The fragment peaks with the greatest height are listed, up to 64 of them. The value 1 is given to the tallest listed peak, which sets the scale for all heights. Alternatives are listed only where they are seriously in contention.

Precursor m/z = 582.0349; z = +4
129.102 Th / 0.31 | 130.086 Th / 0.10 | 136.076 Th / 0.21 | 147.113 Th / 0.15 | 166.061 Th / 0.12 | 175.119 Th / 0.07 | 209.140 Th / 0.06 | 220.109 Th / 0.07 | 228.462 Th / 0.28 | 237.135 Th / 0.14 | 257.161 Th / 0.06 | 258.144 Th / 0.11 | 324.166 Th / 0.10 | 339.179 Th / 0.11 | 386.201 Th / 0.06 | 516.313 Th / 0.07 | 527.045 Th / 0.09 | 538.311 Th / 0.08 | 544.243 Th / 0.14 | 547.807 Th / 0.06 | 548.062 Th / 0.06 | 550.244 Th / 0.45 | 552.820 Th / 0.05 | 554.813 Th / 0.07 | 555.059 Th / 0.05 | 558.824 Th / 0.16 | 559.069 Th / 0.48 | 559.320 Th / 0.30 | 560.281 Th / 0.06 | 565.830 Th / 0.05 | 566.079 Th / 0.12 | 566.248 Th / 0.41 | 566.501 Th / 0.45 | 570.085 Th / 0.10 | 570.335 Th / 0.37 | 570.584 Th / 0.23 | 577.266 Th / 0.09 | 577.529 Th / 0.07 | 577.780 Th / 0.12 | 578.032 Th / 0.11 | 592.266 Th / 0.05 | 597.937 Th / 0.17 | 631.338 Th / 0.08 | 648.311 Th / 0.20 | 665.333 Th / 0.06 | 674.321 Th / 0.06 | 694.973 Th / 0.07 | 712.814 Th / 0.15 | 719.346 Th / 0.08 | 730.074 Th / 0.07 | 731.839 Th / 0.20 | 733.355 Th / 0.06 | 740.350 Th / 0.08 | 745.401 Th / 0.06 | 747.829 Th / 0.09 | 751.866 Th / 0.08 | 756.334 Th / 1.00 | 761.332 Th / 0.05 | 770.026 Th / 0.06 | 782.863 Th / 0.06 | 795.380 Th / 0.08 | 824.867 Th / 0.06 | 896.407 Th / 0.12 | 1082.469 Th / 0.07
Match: QARPPDASAARGGEDTNDLQQK
Confidence in the match: 0.90
Could also be: none found
Modifications: none; Chemical formula: C93H153N33O37; Mass error: -0.0 ppm; Intensity explained: 26%; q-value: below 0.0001; From protein: Protein Wiz (WIZ, O95785); Location: 1539-1560; Taxon: Homo sapiens
Peak labels: y1-H2O (129.102), b6-NH3 (648.311), b15-NH3^2 (731.839), y1 (147.113), b18-H2O^2 (896.407), precursor-NH3^4 (577.780), b3-NH3 (339.179), y2-NH3 (258.144), precursor-NH3^4 isotope (578.032), y1-NH3 (130.086), b6-H2O^2 (324.166), y14^2 (751.866), y5 (631.338), b15^2 (740.350), b7-NH3 (719.346), y15^2 (795.380), y4 (516.313), precursor-H2O^4 (577.529), b6 (665.333), b14-NH3^2 (674.321), y3-NH3 (386.201), y2-H2O (257.161)

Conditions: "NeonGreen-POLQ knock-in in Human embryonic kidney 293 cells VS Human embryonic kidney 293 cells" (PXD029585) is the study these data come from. The sample derives from Homo sapiens. Sample conditions: strain: HEK-293T; material: nuclear extract; extract: mNeonGreen-Trap immunoprecipitation. The proteins were cleaved with trypsin. Mass spectrometer: Orbitrap Exploris 480. Fragmentation method: HCD.